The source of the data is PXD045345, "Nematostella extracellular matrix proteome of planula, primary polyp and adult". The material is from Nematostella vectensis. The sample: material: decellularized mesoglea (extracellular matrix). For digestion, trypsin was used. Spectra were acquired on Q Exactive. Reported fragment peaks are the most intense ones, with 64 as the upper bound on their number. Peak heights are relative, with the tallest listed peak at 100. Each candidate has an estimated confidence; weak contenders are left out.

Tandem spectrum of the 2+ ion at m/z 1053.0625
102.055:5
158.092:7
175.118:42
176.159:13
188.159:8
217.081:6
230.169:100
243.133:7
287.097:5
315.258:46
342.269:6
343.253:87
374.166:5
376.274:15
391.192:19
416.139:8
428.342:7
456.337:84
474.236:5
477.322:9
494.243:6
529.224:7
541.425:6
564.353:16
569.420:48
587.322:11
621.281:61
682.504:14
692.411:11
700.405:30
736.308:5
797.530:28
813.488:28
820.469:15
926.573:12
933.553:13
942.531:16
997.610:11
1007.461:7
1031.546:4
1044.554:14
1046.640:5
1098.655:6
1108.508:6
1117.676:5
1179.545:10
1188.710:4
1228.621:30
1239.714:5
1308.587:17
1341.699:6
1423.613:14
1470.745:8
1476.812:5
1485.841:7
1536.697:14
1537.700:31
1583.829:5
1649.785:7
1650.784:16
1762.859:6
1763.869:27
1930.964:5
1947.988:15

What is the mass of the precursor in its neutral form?
2104.110 Da, i.e. (m/z − 1.00728) × 2.

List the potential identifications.
(+229.16)-ILILDEATSALDTESER
ID confidence: 0.99
Other possibilities: nothing close

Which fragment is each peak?
102.055: E immonium; 158.092: y1-17; 175.118: y1; 217.081: DT internal; 230.169: cleaved tag; 315.258: a1; 343.253: b1; 374.166: y3-17; 391.192: y3; 428.342: a2; 456.337: b2; 541.425: a3; 569.420: b3; 621.281: y5; 682.504: b4; 736.308: y6; 797.530: b5; 926.573: b6; 997.610: b7; 1007.461: y9; 1044.554: precursor-17^2; 1098.655: b8; 1108.508: y10; 1179.545: y11; 1308.587: y12; 1423.613: y13; 1536.697: y14; 1649.785: y15; 1762.859: y16

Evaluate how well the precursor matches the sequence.
Calc. m/z 1053.0624, error +0.1 ppm.